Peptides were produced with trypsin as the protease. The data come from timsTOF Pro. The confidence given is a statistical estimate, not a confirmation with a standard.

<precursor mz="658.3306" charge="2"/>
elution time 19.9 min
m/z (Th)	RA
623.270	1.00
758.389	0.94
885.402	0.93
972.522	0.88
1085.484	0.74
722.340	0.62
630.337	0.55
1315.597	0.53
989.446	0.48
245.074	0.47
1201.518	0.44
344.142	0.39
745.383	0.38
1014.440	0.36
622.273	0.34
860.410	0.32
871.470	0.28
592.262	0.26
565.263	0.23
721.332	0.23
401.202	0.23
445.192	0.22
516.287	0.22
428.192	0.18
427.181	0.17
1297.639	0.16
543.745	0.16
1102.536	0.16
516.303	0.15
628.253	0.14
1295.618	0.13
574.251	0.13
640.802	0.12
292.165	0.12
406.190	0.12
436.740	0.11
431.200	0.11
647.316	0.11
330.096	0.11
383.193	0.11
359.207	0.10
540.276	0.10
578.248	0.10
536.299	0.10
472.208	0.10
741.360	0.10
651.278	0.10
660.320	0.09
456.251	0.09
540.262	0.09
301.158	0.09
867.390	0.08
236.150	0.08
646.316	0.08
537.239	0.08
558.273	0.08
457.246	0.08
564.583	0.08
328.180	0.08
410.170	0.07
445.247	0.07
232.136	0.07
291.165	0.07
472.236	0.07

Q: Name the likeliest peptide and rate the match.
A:
* DEVTLQNAQAAR | high

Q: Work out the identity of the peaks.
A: y7 (758.39) | y9 (972.52) | y6 (630.34) | b2 (245.07) | b3 (344.14) | y8 (871.47) | b4 (445.19) | y5 (516.29) | b4-H2O (427.18) | y10(2+) (536.30) | y7-NH3 (741.36) | b5-H2O (540.26) | b5 (558.27) | y4 (445.25)
Apparently also in the isolation window: LDAEYVSEDGSK/2 at m/z 656.80, with y3 (291.17) | y4 (406.19) | b5 (592.26) | y7 (721.33)